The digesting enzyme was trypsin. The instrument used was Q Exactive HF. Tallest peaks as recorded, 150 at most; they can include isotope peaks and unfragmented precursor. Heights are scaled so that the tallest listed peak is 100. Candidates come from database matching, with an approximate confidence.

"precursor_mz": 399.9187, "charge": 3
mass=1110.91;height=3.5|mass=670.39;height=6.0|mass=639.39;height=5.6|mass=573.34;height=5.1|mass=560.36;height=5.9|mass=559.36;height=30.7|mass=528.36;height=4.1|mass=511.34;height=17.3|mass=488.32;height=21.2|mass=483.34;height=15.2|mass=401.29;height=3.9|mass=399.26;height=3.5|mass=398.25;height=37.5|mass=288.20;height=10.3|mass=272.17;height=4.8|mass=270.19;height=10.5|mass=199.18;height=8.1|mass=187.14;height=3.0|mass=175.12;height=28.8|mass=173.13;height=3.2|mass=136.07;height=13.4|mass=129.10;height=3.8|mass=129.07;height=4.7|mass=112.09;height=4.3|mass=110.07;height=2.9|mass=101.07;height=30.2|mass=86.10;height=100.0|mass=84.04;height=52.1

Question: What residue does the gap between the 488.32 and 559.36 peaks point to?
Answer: Peak-to-peak difference 71.04; matches alanine (A), residue mass 71.04.

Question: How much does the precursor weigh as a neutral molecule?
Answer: First m/z − 1.00728, then × 3: 1196.734 Da.

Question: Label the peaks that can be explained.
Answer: {"175.12": "y1", "288.20": "y2", "488.32": "y4", "559.36": "y5", "270.19": "b2", "398.25": "b3", "511.34": "b4", "639.39": "b5", "670.39": "y6-NH3", "483.34": "a4", "84.04": "imm Q-NH3", "86.10": "imm L/I", "101.07": "imm Q", "112.09": "imm R-NH3", "399.26": "b3 M+1", "560.36": "y5 M+1"}

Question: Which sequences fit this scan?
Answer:
1) RLQLQASLIR	confident

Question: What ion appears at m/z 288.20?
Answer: For m/z 288.20, the assignment is y2: the last 2 residues (IR), charge 1+.

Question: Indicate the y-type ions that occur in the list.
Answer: y1, y2, y4 and y5.

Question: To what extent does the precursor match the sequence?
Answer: The mass error is -0.9 ppm, as the calculated m/z is 399.9191.